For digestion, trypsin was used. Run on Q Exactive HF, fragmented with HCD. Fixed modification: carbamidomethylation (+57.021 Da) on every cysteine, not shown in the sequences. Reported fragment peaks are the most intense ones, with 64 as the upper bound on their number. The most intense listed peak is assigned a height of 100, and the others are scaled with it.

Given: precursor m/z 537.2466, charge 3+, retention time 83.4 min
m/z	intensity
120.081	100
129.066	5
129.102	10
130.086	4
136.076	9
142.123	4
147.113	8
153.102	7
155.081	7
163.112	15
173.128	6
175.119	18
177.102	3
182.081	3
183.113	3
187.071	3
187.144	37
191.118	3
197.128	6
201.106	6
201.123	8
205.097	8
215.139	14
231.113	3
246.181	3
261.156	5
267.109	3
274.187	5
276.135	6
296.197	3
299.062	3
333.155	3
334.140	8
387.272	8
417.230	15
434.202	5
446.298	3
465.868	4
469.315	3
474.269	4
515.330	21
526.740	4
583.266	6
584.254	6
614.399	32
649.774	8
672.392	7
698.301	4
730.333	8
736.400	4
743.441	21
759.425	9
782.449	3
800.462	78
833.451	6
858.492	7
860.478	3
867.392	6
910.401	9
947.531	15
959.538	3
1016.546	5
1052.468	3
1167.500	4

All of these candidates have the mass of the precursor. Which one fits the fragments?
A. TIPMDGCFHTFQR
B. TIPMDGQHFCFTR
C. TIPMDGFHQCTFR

Pick B, TIPMDGQHFCFTR.

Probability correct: 99%
Matched peaks: 120.081: immonium F; 175.119: y1; 187.144: a2; 197.128: b2-18; 215.139: b2; 434.202: y6^2; 465.868: y11^3; 526.740: y8^2; 583.266: y4; 584.254: y9^2; 649.774: y10^2; 698.301: y11^2; 730.333: y5; 867.392: y6; 1052.468: y8; 1167.500: y9